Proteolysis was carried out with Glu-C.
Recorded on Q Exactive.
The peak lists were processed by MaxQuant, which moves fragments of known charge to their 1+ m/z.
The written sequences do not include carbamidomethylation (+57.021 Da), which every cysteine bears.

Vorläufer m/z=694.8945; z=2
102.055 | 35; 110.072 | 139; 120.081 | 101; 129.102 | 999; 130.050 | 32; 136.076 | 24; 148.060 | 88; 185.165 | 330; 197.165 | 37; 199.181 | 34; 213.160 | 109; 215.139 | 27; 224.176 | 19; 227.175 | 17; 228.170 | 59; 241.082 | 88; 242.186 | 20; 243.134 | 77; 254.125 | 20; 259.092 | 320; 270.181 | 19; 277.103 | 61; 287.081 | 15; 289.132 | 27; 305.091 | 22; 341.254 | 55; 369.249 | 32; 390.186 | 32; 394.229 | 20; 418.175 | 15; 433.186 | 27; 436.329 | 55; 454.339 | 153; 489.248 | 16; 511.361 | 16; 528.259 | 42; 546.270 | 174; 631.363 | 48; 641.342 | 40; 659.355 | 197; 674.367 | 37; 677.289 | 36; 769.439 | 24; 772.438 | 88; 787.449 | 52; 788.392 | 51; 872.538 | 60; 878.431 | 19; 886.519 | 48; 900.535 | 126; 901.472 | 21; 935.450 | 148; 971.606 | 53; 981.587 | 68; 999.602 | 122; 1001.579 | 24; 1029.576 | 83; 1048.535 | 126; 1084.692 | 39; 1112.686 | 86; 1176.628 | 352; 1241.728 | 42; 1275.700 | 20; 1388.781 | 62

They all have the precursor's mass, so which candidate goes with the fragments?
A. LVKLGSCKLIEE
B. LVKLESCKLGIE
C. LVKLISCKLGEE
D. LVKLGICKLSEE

Best fit: A
Count the b and y ions that match: 17 for A, 9 for B, 11 for C and 13 for D.

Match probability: 99%
Fragment assignments: immonium E (102.055), y(1)-H2O (130.050), y(1) (148.060), a(2) (185.165), int(LI-CO) (199.181), b(2) (213.160), int(IE-CO) (215.139), int(LI) (227.175), int(VK) (228.170), int(KL) (242.186), int(IE) (243.134), y(2)-H2O (259.092), y(2) (277.103), int(GSC-H2O) (287.081), int(CK) (289.132), int(GSC) (305.091), b(3) (341.254), y(3) (390.186), int(LGSC) (418.175), int(GSCK) (433.186), b(4)-H2O (436.329), b(4) (454.339), int(SCKL) (489.248), b(5) (511.361), y(5) (631.363), y(7) (878.431), b(8) (886.519), y(8) (935.450), a(9) (971.606), b(9)-H2O (981.587), b(9) (999.602), y(9) (1048.535), a(10) (1084.692), b(10) (1112.686), y(10) (1176.628), b(11) (1241.728), y(11) (1275.700), precursor (1388.781)